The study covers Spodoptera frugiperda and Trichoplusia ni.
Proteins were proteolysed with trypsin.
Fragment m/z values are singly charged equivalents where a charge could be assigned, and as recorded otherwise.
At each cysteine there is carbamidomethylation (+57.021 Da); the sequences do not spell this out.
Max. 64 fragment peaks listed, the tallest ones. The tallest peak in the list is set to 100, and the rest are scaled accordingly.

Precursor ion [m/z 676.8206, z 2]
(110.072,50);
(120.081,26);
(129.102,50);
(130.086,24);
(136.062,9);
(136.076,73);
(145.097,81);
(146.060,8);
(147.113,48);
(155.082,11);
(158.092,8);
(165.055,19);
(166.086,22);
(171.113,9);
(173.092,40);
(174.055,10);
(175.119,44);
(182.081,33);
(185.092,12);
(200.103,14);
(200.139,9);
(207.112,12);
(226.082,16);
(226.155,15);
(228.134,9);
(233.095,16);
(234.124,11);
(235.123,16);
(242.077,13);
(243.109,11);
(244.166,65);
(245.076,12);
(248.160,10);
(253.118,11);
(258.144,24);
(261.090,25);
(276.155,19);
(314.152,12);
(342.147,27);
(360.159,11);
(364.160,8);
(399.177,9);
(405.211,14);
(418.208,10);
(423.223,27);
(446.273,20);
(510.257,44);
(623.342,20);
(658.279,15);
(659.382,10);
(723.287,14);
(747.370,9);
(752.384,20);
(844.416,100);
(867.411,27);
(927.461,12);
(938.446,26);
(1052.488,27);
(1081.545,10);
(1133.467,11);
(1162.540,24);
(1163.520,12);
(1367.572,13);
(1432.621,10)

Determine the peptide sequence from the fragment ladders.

The precursor appears at m/z 676.8206 with charge 2+; its neutral mass is 1351.627 Da.

y ladder, starting at 19.018 for water plus a proton, read from the C-terminus:
y1 147.113: +128.095 = K
y2 276.155: +129.042 = E
y3 423.223: +147.068 = F
y4 510.257: +87.034 = S
y5 623.342: +113.085 = L/I
y6 752.384: +129.042 = E
y7 867.411: +115.027 = D
y8 938.446: +71.035 = A
y9 1052.488: +114.042 = N
How far from the last y ion to MH+? 300.15 = an unread stretch

Putting the steps together: <gap 300.15>NADELSFEK. This is not a full sequence. Any L could be I.

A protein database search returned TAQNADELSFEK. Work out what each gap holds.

The gap of 300.15 is TAQ, calculated 300.143.
Total: 1351.626 Da calculated, 1351.627 Da from the precursor.

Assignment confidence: near certain, 99%
Labelled peaks:
  120.081 Imm-F
  129.102 y(1)-H2O
  130.086 y(1)-NH3
  145.097 a(2)
  147.113 y(1)
  155.082 b(2)-H2O
  173.092 b(2)
  258.144 y(2)-H2O
  276.155 y(2)
  405.211 y(3)-H2O
  423.223 y(3)
  510.257 y(4)
  623.342 y(5)
  752.384 y(6)
  867.411 y(7)
  938.446 y(8)
  1052.488 y(9)
  1162.540 y(10)-H2O
  1163.520 y(10)-NH3